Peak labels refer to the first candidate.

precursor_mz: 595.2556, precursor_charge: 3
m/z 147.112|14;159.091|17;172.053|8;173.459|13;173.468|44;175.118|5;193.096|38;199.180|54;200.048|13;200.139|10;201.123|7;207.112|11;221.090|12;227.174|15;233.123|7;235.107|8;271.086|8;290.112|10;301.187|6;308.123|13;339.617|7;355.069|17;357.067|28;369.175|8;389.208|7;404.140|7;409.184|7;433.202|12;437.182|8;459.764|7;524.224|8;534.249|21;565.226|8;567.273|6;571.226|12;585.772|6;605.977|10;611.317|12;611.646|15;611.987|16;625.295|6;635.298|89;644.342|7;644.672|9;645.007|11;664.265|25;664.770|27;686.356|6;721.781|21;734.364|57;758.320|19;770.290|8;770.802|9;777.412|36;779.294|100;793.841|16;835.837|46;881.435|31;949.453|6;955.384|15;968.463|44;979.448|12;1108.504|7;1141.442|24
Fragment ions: {"y1": 147.112, "Imm-W": 159.091, "a2": 199.180, "b2": 227.174, "y5": 565.226, "y10(2+)": 571.226, "b5-H2O": 625.295, "y11(2+)": 664.265, "y11(2+) isotope": 664.770, "y12(2+)": 721.781, "y13-H2O(2+)": 770.290, "y13(2+)": 779.294, "y14(2+)": 835.837, "y8": 955.384, "y10": 1141.442}
Match: ILDDWGETC[Carboxymethyl]KGC[Carboxymethyl]AEK - 0.99
Elemental formula: C74H114N18O29S2
Calculated monoisotopic mass: 1782.7441 Da
Intensity explained: 34%
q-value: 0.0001
Protein match: Mesencephalic astrocyte derived neurotrophic factor (MANF, A0A8D1BEY5)
Position in protein: 150-164
Protein's organism: Sus scrofa
Stretches of unproven order: G6-E7, T8-K10, G11-E14

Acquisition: Source organism: Sus scrofa. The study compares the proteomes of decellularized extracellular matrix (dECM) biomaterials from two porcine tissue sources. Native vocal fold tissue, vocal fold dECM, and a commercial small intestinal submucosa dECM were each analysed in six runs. Sample conditions: material: vocal fold; treatment: native (not decellularized). Protease used: trypsin. Data acquired on Orbitrap Fusion.